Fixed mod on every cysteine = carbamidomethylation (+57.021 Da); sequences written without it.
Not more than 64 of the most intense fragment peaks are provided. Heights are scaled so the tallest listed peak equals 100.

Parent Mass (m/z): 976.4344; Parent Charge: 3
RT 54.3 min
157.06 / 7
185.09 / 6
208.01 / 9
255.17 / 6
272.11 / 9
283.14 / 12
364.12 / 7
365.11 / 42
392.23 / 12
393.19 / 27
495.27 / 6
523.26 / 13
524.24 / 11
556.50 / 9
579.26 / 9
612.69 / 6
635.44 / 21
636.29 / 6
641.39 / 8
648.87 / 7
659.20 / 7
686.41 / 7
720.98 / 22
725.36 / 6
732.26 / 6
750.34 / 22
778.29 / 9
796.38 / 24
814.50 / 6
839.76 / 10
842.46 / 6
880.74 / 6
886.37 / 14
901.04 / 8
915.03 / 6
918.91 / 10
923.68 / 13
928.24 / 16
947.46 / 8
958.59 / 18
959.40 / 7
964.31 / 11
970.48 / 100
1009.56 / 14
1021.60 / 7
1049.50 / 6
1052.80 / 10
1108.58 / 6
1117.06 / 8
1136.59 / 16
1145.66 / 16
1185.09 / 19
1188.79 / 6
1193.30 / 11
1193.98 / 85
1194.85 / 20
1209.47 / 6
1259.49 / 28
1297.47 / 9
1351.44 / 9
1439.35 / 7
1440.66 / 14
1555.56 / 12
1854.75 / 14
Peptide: QPAIMPGQSYGLEDGSCSYK(+8.01)DFSESR(+10.01) (99%)
Modified residues: a heavy SILAC label on K20 and a heavy SILAC label on R26 | Mass error: -1.9 ppm | Matched intensity: 64% | Backbone bonds with an ion: 18 of 25 | From protein: Heterogeneous nuclear ribonucleoprotein L (HNRNPL, P14866) | Location: 456-481
Fragment annotation: 970.48 prec-18(3+), 1193.98 y21(2+), 1259.49 y22(2+), 393.19 b4-17, 796.38 y21(3+), 720.98 y12(2+), 750.34 y6, 635.44 y5, 1185.09 y21-18(2+), 1136.59 y9, 1145.66 y20(2+), 1009.56 y17(2+), 1440.66 y12, 886.37 y7, 1854.75 y16, 523.26 b5-18, 392.23 b4-18, 1555.56 y13, 1052.80 y18(2+), 918.91 y16-18(2+), 272.11 y2, 778.29 y13(2+), 1351.44 y24(2+), 1117.06 y19(2+), 1021.60 b19(2+), 648.87 y10(2+), 636.29 y5 13C, 255.17 y2-17, 185.09 y1, 732.26 y6-18, 1049.50 y8

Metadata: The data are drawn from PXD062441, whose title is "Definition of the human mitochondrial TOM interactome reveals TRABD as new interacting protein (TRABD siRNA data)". The sample is from Homo sapiens. Conditions of this sample: strain: HEK293 Flp-In T-REx; material: whole cell lysate; medium: SILAC DMEM high glucose with 10% dialyzed FBS; time: 72 h after siRNA transfection; silac mix: TRABD siRNA versus non-targeting siRNA. The digest was prepared with trypsin. Instrument = Orbitrap Ascend; fragmentation = HCD. Low-resolution MS/MS; allow 0.5 m/z on fragment masses.